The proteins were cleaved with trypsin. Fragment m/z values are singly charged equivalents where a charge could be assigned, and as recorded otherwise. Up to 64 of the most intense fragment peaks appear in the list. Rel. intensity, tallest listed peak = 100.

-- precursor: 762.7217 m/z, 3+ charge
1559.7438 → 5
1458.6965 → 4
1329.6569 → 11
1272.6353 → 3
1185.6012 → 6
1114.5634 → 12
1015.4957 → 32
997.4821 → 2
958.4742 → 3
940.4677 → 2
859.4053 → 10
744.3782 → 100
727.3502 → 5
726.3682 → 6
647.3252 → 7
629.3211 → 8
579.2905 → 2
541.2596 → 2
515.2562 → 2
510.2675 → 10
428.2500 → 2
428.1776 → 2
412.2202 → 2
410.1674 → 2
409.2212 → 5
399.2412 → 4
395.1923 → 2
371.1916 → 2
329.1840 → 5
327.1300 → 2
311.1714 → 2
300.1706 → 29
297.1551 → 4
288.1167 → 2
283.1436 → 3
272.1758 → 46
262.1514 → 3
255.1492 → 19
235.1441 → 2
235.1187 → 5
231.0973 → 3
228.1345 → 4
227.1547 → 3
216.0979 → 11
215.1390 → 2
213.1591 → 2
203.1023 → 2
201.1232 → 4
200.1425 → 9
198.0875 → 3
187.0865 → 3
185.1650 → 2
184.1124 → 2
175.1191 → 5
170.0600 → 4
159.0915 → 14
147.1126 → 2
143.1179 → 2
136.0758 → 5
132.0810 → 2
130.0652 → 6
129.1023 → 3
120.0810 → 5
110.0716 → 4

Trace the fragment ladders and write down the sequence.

Taking the precursor at m/z 762.7217 with its charge of 3+, we get a neutral mass of 2285.143 Da.

y series, C-terminal residue first, counted from water plus a proton (19.018):
y1 175.1191: +156.1013 = R
y2 262.1514: +87.0323 = S
y3 409.2212: +147.0698 = F
y4 510.2675: +101.0463 = T
y5 647.3252: +137.0577 = H
y6 744.3782: +97.0530 = P
y7 859.4053: +115.0271 = D
y8 958.4742: +99.0689 = V
y9 1015.4957: +57.0215 = G
y10 1114.5634: +99.0677 = V
y11 1185.6012: +71.0378 = A
y12 1272.6353: +87.0341 = S
y13 1329.6569: +57.0216 = G
y14 1458.6965: +129.0396 = E
y15 1559.7438: +101.0473 = T
Subtract the last y ion from the whole peptide (MH+): 726.41 = a gap of unknown composition

b ions in order from the N-terminus, measured from a proton (1.007):
b2 300.1706: +299.1633 = a mass that would fit L/I + W
b3 399.2412: +99.0706 = V

Between the cleavages of b 399.2412 and y 1559.7438, by the precursor mass: 328.17 = a gap of unknown composition

That gives [299.1633 Da]V[328.17 Da]TEGSAVGVDPHTFSR; these steps do not settle the rest.

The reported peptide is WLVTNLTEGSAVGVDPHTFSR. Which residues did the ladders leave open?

WL accounts for the 299.1633 gap (calc. 299.163).
TNL accounts for the 328.17 gap (calc. 328.175).
The whole peptide comes to 2285.144 Da, against 2285.143 measured.

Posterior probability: 99%
Assignments:
immonium H	110.0716
immonium F	120.0810
immonium W	159.0915
y(1)	175.1191
int. LV-CO	185.1650
int. TN-H2O	198.0875
int. VT	201.1232
int. TE-CO	203.1023
int. LV	213.1591
int. LT	215.1390
int. TN	216.0979
int. NL	228.1345
int. TE	231.0973
int. PH	235.1187
y(2)	262.1514
a(2)	272.1758
int. TEG	288.1167
b(2)	300.1706
int. TNL-H2O	311.1714
int. TNL	329.1840
int. VGVD	371.1916
b(3)	399.2412
y(3)	409.2212
int. LVTN	428.2500
y(4)	510.2675
y(5)-H2O	629.3211
y(5)	647.3252
y(6)-H2O	726.3682
y(6)-NH3	727.3502
y(6)	744.3782
y(7)	859.4053
y(8)	958.4742
y(9)	1015.4957
y(10)	1114.5634
y(11)	1185.6012
y(12)	1272.6353
y(13)	1329.6569
y(14)	1458.6965
y(15)	1559.7438